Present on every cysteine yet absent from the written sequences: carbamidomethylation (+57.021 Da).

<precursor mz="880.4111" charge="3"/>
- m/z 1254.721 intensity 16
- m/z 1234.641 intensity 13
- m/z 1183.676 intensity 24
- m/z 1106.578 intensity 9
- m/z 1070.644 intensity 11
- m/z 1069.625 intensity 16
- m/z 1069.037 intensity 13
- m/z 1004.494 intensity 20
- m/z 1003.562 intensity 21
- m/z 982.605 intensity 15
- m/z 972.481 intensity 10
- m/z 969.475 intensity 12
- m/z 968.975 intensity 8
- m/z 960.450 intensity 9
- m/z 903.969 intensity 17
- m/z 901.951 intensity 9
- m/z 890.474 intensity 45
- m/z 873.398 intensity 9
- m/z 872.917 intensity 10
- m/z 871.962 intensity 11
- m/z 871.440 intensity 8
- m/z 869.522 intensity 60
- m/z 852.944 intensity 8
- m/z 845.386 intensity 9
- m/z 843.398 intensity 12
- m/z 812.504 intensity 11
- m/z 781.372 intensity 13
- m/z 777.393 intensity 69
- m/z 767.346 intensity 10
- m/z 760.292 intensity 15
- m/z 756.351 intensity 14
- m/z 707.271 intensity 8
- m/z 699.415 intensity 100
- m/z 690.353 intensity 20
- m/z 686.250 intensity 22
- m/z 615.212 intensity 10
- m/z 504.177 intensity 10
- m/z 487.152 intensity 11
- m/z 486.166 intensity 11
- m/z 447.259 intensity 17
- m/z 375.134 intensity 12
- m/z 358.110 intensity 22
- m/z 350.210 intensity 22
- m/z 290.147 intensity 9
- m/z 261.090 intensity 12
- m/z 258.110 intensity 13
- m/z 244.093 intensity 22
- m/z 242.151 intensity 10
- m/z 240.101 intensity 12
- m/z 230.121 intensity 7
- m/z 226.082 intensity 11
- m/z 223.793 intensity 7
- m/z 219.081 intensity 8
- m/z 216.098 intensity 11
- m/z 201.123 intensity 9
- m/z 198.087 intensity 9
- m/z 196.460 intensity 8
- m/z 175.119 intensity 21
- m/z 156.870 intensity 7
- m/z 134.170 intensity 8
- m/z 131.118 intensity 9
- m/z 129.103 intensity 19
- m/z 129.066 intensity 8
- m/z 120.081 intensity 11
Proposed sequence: QDMEQAMTSSEM[Oxidation]ANSLGLPALKDR - moderate, 75% / QDMEQAM[Oxidation]TSSEMANSLGLPALKDR - very low, 25%
Same sequence; the site is what is uncertain.
Protein match: ADP-ribosylation factor-like protein 1 (ARL1, P40616); Neutral mass: 2638.211 Da
Labelled peaks, assuming the first: 175.119 is y1, 201.123 is internal-SL, 216.098 is a2, 219.081 is internal-M[Oxidation]A, 226.082 is b2-H2O, 244.093 is b2, 258.110 is internal-EQ, 261.090 is internal-ME, 290.147 is y2, 350.210 is y6++, 358.110 is b3-NH3, 375.134 is b3, 486.166 is b4-H2O, 487.152 is b4-NH3, 504.177 is b4, 615.212 is b5-NH3, 686.250 is b6-NH3, 699.415 is y6, 812.504 is y7, 852.944 is y16++, 869.522 is y8, 968.975 is y18++, 969.475 is y18++ M+1, 982.605 is y9, 1004.494 is y19++, 1069.625 is y10, 1183.676 is y11, 1254.721 is y12

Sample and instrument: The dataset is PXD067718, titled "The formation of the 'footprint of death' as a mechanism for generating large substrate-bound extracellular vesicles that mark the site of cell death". Source species: Homo sapiens. Sample conditions: strain: A431; treatment: BH3-mimetic cocktail (ABT-737 plus S63845); dose: 2.5 µM ABT-737, 0.5 µM S63845. Digestion: trypsin. The spectra come from Orbitrap Eclipse, and fragmentation was by HCD.